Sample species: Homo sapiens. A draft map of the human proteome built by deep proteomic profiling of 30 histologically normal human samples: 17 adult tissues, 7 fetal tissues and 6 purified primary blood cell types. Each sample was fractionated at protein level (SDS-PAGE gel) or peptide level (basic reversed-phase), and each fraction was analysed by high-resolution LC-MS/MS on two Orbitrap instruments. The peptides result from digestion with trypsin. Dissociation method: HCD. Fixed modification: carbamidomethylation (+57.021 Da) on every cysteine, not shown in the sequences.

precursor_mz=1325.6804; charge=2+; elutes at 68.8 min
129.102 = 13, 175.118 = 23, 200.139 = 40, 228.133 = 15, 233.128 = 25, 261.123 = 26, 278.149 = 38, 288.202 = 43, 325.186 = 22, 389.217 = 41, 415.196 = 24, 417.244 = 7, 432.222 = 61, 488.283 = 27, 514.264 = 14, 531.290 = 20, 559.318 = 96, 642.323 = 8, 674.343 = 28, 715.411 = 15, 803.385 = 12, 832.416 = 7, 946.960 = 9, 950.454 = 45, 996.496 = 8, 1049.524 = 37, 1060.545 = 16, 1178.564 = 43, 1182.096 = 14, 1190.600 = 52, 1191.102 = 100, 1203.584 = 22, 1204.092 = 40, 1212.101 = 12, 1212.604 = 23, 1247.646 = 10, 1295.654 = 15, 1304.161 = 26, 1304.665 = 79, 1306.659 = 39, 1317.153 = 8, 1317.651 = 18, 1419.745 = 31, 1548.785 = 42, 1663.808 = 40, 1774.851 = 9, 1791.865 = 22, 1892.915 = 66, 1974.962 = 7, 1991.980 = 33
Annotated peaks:
175.118,y1 +R
288.202,y2 +I
417.244,y3 +E
488.283,y4 +A
559.318,y5 +A
674.343,y6 +D
803.385,y7 +E
950.454,y8 +F
1049.524,y9 +V
1178.564,y10 +E
1306.659,y11 +K
1419.745,y12 +L
1548.785,y13 +E
1663.808,y14 +D
832.416,y14²⁺
1791.865,y15 +Q
1892.915,y16 +T
946.960,y16²⁺
1991.980,y17 +V
996.496,y17²⁺
1060.545,y18²⁺ +K
1190.600,y20²⁺ +PY
1774.851,y15-NH3
1974.962,y17-NH3
642.323,b5-NH3
1317.153,prec-NH3²⁺
233.128,internal PY-CO
261.123,internal PY
389.217,internal PYK
1191.102,y20²⁺ M+1
1317.651,prec-NH3²⁺ M+1
Peptide candidates: {"[+43.0058]-NLPYKVTQDELKEVFEDAAEIR": "secure, 99%"}
Mods: carbamylation on the N-terminus
Share of listed intensity explained: 66%
Bonds covered: 19 of 21
Precursor neutral mass: 2649.346 Da